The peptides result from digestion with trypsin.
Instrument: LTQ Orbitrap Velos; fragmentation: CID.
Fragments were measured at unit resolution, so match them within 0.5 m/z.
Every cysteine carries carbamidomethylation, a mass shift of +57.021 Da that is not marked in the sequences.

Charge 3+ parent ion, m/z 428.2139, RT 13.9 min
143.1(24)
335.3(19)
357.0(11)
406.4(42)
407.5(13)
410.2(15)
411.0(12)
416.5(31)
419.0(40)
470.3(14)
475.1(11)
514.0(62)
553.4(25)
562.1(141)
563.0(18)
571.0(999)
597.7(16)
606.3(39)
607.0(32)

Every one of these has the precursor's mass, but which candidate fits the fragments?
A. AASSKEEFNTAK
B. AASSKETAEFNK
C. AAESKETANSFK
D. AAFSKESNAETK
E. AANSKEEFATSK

E, namely AANSKEEFATSK. Matches (b and y ions) = 3 for A, 3 for B, 3 for C, 4 for D and 9 for E.

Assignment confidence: confident
Assignments:
571.0  y10 2+
562.1  y10-H2O 2+
514.0  y9 2+
606.3  y11 2+
553.4  y5
143.1  b2